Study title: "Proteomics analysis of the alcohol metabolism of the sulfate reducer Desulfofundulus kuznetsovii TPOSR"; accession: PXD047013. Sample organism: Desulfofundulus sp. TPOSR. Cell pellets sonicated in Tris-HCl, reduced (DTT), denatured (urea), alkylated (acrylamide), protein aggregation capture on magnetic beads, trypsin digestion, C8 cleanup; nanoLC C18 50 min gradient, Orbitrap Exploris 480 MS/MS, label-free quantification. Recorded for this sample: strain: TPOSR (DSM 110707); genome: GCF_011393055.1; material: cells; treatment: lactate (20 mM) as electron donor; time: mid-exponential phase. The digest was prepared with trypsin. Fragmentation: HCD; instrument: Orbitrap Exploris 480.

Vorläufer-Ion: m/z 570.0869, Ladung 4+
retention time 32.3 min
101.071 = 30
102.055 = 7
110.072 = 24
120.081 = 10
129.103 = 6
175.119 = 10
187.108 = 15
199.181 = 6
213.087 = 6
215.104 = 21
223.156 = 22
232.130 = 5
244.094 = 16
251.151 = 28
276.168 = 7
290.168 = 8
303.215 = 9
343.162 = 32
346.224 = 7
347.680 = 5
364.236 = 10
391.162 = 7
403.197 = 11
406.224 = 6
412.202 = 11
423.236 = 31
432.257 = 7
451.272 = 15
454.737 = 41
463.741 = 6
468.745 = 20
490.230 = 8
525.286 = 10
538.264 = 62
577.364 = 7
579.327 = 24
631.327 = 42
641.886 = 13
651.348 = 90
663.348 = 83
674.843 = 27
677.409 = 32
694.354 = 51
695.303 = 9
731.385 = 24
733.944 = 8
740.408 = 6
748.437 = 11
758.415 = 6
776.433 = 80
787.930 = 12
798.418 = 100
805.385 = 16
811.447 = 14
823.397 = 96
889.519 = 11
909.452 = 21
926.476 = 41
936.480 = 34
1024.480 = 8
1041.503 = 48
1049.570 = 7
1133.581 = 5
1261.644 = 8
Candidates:
* ALERGVNALAEAVRVTLGPKGR, highly likely
Modified residues: none
Formula: C98H173N33O29
Calculated monoisotopic mass: 2276.3077 Da
Precursor mass error: +4.7 ppm
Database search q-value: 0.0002
Measured neutral mass: 2276.318 Da
Stretches of unproven order: A1-N7, A12-G21
Peak labels:
| m/z | ion |
|---|---|
| 175.119 | y1 |
| 577.364 | y11^2+ |
| 641.886 | y12^2+ |
| 677.409 | y13^2+ |
| 733.944 | y14^2+ |
| 740.408 | b7 |
| 811.447 | b8 |
| 406.224 | b8^2+ |
| 102.055 | imm. E |